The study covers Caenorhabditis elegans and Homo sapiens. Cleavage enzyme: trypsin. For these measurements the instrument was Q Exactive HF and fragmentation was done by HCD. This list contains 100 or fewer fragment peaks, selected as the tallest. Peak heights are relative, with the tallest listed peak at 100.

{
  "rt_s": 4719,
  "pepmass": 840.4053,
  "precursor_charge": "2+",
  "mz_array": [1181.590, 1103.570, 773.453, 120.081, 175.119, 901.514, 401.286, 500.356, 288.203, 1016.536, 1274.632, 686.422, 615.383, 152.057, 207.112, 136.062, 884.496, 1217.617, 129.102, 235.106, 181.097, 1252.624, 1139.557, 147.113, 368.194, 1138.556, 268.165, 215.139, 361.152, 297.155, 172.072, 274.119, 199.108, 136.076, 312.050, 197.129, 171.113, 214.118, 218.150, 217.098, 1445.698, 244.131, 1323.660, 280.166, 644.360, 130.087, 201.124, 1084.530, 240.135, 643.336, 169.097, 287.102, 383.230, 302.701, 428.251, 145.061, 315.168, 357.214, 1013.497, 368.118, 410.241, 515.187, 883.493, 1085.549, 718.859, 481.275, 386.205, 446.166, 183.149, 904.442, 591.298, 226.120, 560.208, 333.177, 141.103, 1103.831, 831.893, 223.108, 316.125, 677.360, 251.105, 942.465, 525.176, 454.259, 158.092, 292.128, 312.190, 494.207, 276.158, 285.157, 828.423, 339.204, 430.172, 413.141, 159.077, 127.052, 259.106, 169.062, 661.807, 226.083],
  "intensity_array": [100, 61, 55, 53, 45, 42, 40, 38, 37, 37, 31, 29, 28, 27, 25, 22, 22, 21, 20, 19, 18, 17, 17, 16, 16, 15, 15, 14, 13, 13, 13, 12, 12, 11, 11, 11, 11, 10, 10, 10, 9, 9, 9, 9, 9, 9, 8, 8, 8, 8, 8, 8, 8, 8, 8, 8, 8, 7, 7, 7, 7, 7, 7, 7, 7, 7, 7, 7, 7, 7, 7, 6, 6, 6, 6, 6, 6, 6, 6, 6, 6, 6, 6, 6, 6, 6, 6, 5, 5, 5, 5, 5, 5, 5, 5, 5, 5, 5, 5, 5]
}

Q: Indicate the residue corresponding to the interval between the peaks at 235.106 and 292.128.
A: They sit 57.022 apart, and that matches glycine (G) (residue mass 57.021).

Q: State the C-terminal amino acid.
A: The residue is arginine (R).

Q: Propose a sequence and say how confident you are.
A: FSGNGNSDQSADVILR [firm, 99%]

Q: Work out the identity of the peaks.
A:
120.08 imm F
127.05 int. SG-H2O
145.06 int. SG
158.09 y1-NH3
159.08 int. SA
172.07 int. GN
175.12 y1
207.11 a2
217.10 b2-H2O
235.11 b2
259.11 int. SGN
274.12 b3-H2O
288.20 y2
292.13 b3
316.13 int. SGNG
401.29 y3
446.17 b5-NH3
500.36 y4
560.21 b6-NH3
615.38 y5
686.42 y6
773.45 y7
831.89 parent-NH3++
883.49 y8-H2O
901.51 y8
1016.54 y9
1085.55 y10-H2O
1103.57 y10
1217.62 y11
1274.63 y12
1445.70 y14